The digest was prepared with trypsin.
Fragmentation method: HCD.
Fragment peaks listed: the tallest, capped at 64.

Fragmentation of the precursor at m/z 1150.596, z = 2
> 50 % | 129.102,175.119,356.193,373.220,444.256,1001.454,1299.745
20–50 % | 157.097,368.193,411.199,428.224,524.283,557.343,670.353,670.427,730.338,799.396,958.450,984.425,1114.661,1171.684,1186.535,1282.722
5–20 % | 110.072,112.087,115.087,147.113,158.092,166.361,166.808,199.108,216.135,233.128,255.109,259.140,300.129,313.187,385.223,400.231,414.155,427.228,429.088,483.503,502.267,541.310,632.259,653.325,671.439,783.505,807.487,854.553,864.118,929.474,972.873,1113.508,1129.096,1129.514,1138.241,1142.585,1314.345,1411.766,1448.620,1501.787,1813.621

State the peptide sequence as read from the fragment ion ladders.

The neutral mass calculated from the precursor m/z 1150.596 and charge 2+ is 2299.177 Da.

From a start of water plus a proton (19.018), the y ions read from the C-terminal end:
y1 175.119: +156.101 = R
y3 373.220: +198.101 = tentatively P + T, order unknown
y4 444.256: +71.036 = A
y5 557.343: +113.087 = L/I
y6 670.427: +113.084 = L/I
y7 783.505: +113.078 = L/I
y8 854.553: +71.048 = A
y10 1114.661: +260.108 = tentatively L/I + M(+15.99), or P + Y, order unknown
y11 1171.684: +57.023 = G
y12 1299.745: +128.061 = Q
Whole peptide (MH+) minus the last y ion: 1000.44 = an unassigned stretch

Here is the b series, read from the N-terminus and starting from a proton (1.007):
b? 157.097: +156.090 = tentatively R, or G + V, order unknown
b? 428.224: +271.127 = tentatively D + R, order unknown
b? 541.310: +113.086 = L/I
b? 670.353: +129.043 = E
b? 799.396: +129.043 = E
b? 1001.454: +202.058 = tentatively A + M, or D + S, order unknown
b? 1129.514: +128.060 = Q
b? 1186.535: +57.021 = G

What the steps support is <156.090><271.127>LEE<202.058>QG<260.108>ALLLA<198.101>R; they leave the rest open. L is written for L/I.

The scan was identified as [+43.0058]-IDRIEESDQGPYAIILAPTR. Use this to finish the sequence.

156.090 Da is [+43.0058]-I, whose residues add up to 156.090.
271.127 Da is DR, whose residues add up to 271.128.
202.058 Da is SD, whose residues add up to 202.059.
260.108 Da is PY, whose residues add up to 260.116.
198.101 Da is PT, whose residues add up to 198.100.
The peptide's calculated mass is 2299.181 Da.

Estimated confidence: 99%
Annotation:
m/z 175.12: y1+
m/z 373.22: y3+
m/z 444.26: y4+
m/z 557.34: y5+
m/z 670.43: y6+
m/z 783.51: y7+
m/z 854.55: y8+
m/z 1114.66: y10+
m/z 1171.68: y11+
m/z 1299.75: y12+
m/z 157.10: b1+
m/z 428.22: b3+
m/z 541.31: b4+
m/z 670.35: b5+
m/z 799.40: b6+
m/z 1001.45: b8+
m/z 1129.51: b9+
m/z 1186.54: b10+
m/z 158.09: y1-NH3+
m/z 259.14: y2-NH3+
m/z 356.19: y3-NH3+
m/z 427.23: y4-NH3+
m/z 1282.72: y12-NH3+
m/z 411.20: b3-NH3+
m/z 524.28: b4-NH3+
m/z 653.33: b5-NH3+
m/z 984.43: b8-NH3+
m/z 129.10: a1+
m/z 400.23: a3+
m/z 199.11: int PT
m/z 385.22: int DRI
m/z 112.09: imm. R-NH3